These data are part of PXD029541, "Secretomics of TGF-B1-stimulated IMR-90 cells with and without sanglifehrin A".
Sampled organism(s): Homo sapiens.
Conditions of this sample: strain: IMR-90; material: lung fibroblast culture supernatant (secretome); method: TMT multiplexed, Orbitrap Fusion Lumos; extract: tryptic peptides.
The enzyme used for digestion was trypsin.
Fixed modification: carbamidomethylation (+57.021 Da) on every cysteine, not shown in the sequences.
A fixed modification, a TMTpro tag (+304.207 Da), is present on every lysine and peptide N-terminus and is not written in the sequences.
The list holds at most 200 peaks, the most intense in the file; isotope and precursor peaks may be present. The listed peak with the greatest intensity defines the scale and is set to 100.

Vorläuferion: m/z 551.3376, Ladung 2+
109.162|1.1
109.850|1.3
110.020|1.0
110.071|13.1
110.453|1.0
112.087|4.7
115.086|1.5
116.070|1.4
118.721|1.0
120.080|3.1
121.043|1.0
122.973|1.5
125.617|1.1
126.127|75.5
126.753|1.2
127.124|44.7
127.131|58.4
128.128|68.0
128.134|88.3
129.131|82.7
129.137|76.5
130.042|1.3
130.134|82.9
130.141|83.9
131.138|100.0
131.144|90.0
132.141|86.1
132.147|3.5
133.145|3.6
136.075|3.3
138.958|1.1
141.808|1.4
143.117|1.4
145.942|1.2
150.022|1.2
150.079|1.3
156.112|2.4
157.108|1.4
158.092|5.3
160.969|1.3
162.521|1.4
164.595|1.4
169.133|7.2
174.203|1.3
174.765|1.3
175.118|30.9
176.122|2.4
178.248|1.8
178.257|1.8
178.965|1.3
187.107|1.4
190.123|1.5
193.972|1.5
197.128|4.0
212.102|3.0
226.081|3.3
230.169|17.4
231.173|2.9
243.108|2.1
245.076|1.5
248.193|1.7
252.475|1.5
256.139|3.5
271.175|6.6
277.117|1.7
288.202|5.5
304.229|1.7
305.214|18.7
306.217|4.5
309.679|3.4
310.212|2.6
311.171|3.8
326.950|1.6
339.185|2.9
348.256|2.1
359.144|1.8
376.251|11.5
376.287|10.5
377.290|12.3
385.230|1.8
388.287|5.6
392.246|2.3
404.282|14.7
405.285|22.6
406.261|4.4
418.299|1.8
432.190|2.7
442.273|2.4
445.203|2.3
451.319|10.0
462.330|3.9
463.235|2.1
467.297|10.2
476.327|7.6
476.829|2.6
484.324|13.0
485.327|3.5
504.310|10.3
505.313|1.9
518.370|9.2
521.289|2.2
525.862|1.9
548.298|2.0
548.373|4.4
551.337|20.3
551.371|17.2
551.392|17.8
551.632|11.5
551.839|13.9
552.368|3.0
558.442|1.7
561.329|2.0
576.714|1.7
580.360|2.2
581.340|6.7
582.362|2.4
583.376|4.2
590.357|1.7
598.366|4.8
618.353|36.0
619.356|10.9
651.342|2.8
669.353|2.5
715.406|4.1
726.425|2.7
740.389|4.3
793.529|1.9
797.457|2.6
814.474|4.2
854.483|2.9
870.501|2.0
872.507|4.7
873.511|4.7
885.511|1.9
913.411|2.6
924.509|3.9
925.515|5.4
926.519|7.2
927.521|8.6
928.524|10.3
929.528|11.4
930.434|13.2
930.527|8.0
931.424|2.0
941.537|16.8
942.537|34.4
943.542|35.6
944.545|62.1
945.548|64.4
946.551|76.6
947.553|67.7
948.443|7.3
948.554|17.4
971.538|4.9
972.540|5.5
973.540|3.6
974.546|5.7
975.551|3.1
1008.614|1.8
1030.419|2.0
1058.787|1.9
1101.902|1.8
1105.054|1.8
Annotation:
* 175.12 = y1
* 288.20 = y2
* 484.32 = y4
* 598.37 = y5
* 726.43 = y6
* 376.25 = b1
* 504.31 = b2
* 618.35 = b3
* 715.41 = b4
* 814.47 = b5
* 157.11 = y1-H2O
* 158.09 = y1-NH3
* 271.18 = y2-NH3
* 467.30 = y4-NH3
* 581.34 = y5-NH3
* 348.26 = a1
* 590.36 = a3
* 551.34 = parent²⁺
* 112.09 = R-NH3 immonium
* 305.21 = tag ion
* 126.13 = reporter ion
* 127.12 = reporter ion
* 127.13 = reporter ion
* 128.13 = reporter ion
* 128.13 = reporter ion
* 129.13 = reporter ion
* 129.14 = reporter ion
* 130.13 = reporter ion
* 130.14 = reporter ion
* 131.14 = reporter ion
* 131.14 = reporter ion
* 132.14 = reporter ion
* 132.15 = reporter ion
* 133.15 = reporter ion
* 176.12 = y1 isotope
* 306.22 = tag ion isotope
* 485.33 = y4 isotope
* 505.31 = b2 isotope
* 619.36 = b3 isotope
Rank 1: AQNPVLR
How sure: 0.99
Also possible: none in contention
Modified residues: only the fixed ones
Molecular formula: C42[13C]7H85N13[15N]2O13
Monoisotopic mass: 1100.6627 Da
Backbone bonds with an ion: 6 of 6
Precursor neutral mass: 1100.661 Da
Residues the ladder does not order: none